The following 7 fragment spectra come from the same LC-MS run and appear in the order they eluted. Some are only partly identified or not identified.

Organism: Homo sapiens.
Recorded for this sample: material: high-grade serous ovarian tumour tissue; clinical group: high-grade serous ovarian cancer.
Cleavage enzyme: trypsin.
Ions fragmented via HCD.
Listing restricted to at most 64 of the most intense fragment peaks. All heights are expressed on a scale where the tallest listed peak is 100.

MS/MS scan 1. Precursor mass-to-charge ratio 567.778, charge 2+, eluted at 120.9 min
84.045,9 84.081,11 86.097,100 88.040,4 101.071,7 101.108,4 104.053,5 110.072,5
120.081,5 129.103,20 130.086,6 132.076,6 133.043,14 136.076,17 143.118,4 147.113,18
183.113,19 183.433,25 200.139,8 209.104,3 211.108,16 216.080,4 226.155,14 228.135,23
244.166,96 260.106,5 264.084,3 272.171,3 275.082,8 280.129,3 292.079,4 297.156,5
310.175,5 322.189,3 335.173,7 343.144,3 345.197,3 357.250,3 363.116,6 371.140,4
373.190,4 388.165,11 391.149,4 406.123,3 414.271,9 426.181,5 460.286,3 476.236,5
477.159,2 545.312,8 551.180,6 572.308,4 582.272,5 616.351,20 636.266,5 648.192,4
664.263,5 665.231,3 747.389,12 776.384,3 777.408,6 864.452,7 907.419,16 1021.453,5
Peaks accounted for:
ion	m/z
y1 +K	147.113
y2 +P	244.166
y3 +I	357.250
y4 +G	414.271
y5 +M	545.312
y6 +A	616.351
y7 +M	747.389
y8 +C[Carbamidomethyl]	907.419
b2 +LN	228.135
b3 +C[Carbamidomethyl]	388.165
y1-18	129.103
y1-17	130.086
y2-18	226.155
b2-17	211.108
b3-17	371.140
a2	200.139
int AMG	260.106
int C[Carbamidomethyl]M-28	264.084
int NC[Carbamidomethyl]	275.082
int C[Carbamidomethyl]M	292.079
int C[Carbamidomethyl]MA	363.116
int AMGI	373.190
int MAMG	391.149
int NC[Carbamidomethyl]M	406.123
int NC[Carbamidomethyl]MA	477.159
imm. K-17	84.081
imm. L/I	86.097
imm. K	101.108
imm. M	104.053
imm. C(cam)	133.043
Suggested sequence: LNC[Carbamidomethyl]MAMGIPK 99%
Formula: C47H83N13O13S3

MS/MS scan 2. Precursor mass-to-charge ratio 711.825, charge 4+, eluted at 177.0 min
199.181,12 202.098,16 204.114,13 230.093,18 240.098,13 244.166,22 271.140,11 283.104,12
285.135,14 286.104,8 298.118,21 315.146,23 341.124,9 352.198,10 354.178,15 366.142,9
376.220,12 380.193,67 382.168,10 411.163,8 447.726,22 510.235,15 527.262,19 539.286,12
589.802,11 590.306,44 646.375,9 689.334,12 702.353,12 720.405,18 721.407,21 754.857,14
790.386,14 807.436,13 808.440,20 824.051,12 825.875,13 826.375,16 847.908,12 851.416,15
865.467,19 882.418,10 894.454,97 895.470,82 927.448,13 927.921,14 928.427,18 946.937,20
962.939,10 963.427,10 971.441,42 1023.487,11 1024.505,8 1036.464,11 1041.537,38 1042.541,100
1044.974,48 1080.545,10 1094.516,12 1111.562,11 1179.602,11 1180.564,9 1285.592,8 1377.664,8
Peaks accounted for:
ion	m/z
y3 +TQK	376.220
y4 +Y	539.286
y6 +NH	790.386
y7 +H	927.448
y9 +AL	1111.562
y11 +HE	1377.664
y11^2+	689.334
y12^2+ +M	754.857
y14^2+ +SV	847.908
y15^2+ +C[Carbamidomethyl]	927.921
y16^2+ +S	971.441
y17^2+ +F	1044.974
y18^2+ +V	1094.516
y16-17^2+	962.939
y17-17^2+	1036.464
int GNV	271.140
y15^2+ 13C	928.427
Suggested sequence: [Acetyl]-WQEGNVFSC[Carbamidomethyl]SVMHEALHNHYTQK 99%
Formula: C124H178N36O38S2

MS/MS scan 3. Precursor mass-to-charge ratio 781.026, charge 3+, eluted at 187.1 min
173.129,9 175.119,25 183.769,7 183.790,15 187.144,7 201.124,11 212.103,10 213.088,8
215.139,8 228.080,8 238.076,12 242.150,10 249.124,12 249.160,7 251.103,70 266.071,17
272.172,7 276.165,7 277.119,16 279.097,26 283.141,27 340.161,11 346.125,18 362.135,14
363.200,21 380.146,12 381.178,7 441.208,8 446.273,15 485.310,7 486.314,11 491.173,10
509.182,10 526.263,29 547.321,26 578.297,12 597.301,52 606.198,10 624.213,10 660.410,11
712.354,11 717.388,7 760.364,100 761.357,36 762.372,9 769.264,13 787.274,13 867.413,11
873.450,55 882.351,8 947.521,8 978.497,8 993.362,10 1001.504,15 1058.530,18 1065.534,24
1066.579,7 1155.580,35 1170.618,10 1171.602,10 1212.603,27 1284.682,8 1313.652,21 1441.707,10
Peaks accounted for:
ion	m/z
y1 +R	175.119
y2 +T	276.165
y3 +S	363.200
y4 +Y	526.263
y5 +A	597.301
y6 +Y	760.364
y7 +L	873.450
y8 +Q	1001.504
y9 +G	1058.530
y10 +P	1155.580
y10^2+	578.297
y11 +G	1212.603
y12 +T	1313.652
y13 +Q	1441.707
b2 +DY	279.097
b3 +T	380.146
b5 +ED	624.213
b6 +Y	787.274
y13-18^2+	712.354
b3-18	362.135
b4-18	491.173
b6-18	769.264
b7-18	882.351
a2	251.103
int GPG	212.103
int IQ	242.150
int PGQ	283.141
int GPGQ	340.161
int TED	346.125
Suggested sequence: DYTEDYIQTGPGQLYAYSTR 99%
Formula: C104H149N25O37

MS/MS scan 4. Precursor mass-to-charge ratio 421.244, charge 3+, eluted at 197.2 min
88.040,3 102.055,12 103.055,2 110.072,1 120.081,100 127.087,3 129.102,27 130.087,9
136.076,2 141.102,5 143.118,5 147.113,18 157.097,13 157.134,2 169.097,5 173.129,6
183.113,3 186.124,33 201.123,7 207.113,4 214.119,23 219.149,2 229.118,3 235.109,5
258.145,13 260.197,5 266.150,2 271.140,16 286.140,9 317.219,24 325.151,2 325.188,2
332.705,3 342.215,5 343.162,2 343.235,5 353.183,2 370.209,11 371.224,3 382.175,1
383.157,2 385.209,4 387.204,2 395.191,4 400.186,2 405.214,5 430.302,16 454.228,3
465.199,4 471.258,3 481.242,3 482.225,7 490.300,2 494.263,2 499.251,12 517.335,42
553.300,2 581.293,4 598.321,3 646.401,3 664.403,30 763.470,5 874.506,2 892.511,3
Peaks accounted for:
ion	m/z
y1 +K	147.113
y2 +I	260.197
y3 +G	317.219
y4 +L	430.302
y5 +S	517.335
y6 +F	664.403
y6^2+	332.705
y7 +V	763.470
y8 +E	892.511
b2 +NV	214.119
b3 +G	271.140
b4 +V	370.209
b5 +E	499.251
b6 +V	598.321
y1-18	129.102
y1-17	130.087
y8-18	874.506
b4-17	353.183
b5-18	481.242
b5-17	482.225
b6-17	581.293
a2	186.124
a4	342.215
a5	471.258
int VG	157.097
int SL-28	173.129
int SL-18	183.113
int SL	201.123
int FS-28	207.113
int VE	229.118
int FS	235.109
int SLG	258.145
int GVE	286.140
int VGVE	385.209
int FSLG	405.214
imm. E	102.055
imm. F	120.081
Suggested sequence: NVGVEVFSLGIK 99%
Formula: C58H96N14O17

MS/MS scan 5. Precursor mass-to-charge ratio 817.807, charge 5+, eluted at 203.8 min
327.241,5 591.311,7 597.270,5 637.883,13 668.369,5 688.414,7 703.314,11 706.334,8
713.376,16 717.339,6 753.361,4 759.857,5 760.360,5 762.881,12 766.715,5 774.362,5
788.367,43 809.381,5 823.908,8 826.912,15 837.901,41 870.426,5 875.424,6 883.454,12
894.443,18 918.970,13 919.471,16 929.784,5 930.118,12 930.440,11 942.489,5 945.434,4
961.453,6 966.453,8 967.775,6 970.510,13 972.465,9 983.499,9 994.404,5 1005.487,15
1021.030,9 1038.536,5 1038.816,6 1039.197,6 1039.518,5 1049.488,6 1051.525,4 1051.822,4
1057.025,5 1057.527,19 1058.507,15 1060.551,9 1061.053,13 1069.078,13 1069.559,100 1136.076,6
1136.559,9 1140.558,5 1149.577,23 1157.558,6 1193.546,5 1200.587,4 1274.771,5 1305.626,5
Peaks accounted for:
ion	m/z
y16^2+	970.510
y17^2+ +T	1021.030
y18^2+ +P	1069.559
y18^3+	713.376
y19^2+ +C[Carbamidomethyl]	1149.577
y19^3+	766.715
b9	870.426
b12 +HAD	1193.546
b12^2+	597.270
b14^2+ +PD	703.314
b15^2+ +L	759.857
b16^2+ +G	788.367
b17^2+ +V	837.901
b18^2+ +L	894.443
y11-18^2+	668.369
y18-18^2+	1060.551
y18-17^2+	1061.053
y19-18^2+	1140.558
b15^2+ 13C	760.360
Suggested sequence: KAPDAGGC[Carbamidomethyl]LHADPDLGVLC[Carbamidomethyl]PTGC[Carbamidomethyl]QLQEALLQ[Deamidated]QERPIR 25% or KAPDAGGC[Carbamidomethyl]LHADPDLGVLC[Carbamidomethyl]PTGC[Carbamidomethyl]QLQEALLQQ[Deamidated]ERPIR 25% or KAPDAGGC[Carbamidomethyl]LHADPDLGVLC[Carbamidomethyl]PTGC[Carbamidomethyl]QLQ[Deamidated]EALLQQERPIR 20% or KAPDAGGC[Carbamidomethyl]LHADPDLGVLC[Carbamidomethyl]PTGC[Carbamidomethyl]Q[Deamidated]LQEALLQQERPIR 20%

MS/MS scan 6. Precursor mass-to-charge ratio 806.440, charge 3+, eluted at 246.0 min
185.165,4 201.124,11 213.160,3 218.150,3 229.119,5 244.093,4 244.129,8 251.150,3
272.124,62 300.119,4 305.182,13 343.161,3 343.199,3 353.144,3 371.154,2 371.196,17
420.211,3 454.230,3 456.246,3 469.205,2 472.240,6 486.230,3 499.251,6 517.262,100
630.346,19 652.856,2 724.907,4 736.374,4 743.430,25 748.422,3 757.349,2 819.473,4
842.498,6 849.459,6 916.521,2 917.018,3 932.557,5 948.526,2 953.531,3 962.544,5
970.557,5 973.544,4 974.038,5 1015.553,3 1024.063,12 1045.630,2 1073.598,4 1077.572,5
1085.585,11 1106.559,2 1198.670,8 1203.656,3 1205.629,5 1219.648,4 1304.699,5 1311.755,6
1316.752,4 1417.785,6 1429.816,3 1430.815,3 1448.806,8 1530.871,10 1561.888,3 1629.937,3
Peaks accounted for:
ion	m/z
y2 +AK	218.150
y3 +S	305.182
y4 +D	420.211
y5 +P	517.262
y6 +I	630.346
y7 +L	743.430
y8 +V	842.498
y9 +Q	970.557
y10 +D	1085.585
y11 +I	1198.670
y12 +L	1311.755
y13 +H	1448.806
y13^2+	724.907
y14 +I	1561.888
y17^2+ +NGV	916.521
y18^2+ +N	973.544
y19^2+ +T	1024.063
y20^2+ +V	1073.598
b2 +[Carbamyl]-DI	272.124
b3 +V	371.196
b4 +T	472.240
b7 +NNG	757.349
b10 +VIH	1106.559
b11 +L	1219.648
y2-17	201.124
y5-18	499.251
y9-17	953.531
y13-18	1430.815
y19-17^2+	1015.553
b4-18	454.230
a2	244.129
a3	343.199
int IV-28	185.165
int IV	213.160
int ID	229.119
int DQ	244.093
int IH	251.150
int PDS	300.119
int DQV	343.161
int PDSA	371.154
int IDQV	456.246
y17^2+ 13C	917.018
y18^2+ 13C	974.038
Suggested sequence: [Carbamyl]-DIVTNNGVIHLIDQVLIPDSAK 99%
Formula: C106H177N29O35

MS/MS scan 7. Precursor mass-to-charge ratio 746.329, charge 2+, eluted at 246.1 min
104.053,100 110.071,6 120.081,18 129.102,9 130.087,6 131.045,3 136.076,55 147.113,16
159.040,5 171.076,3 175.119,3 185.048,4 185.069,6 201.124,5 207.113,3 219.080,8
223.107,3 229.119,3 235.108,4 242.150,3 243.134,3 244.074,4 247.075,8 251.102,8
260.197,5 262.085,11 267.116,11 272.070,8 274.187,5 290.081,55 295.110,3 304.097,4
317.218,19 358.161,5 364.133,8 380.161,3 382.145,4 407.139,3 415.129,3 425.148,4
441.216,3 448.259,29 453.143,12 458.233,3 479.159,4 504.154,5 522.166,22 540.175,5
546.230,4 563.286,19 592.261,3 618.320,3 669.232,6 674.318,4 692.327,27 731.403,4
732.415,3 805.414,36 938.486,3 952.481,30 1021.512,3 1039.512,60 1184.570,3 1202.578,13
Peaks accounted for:
ion	m/z
y1 +K	147.113
y2 +L	260.197
y3 +G	317.218
y4 +M	448.259
y5 +D	563.286
y6 +E	692.327
y7 +L	805.414
y8 +F	952.481
y9 +S	1039.512
y10 +Y	1202.578
b1 +[Carbamyl]-D	159.040
b2 +M	290.081
b3 +Y	453.143
b4 +S	540.175
y1-18	129.102
y1-17	130.087
y6-18	674.318
y10-18	1184.570
b2-18	272.070
b4-18	522.166
b5-18	669.232
a1	131.045
a2	262.085
a3	425.148
int SF-28	207.113
int DM-28	219.080
int YS-28	223.107
int SF	235.108
int LE	243.134
int DM	247.075
int YS	251.102
int MY-28	267.116
int MY	295.110
int DMG	304.097
int LED	358.161
int MYS-18	364.133
int MYS	382.145
imm. M	104.053
imm. F	120.081
imm. Y	136.076
Suggested sequence: [Carbamyl]-DMYSFLEDMGLK 99%
Formula: C65H98N14O22S2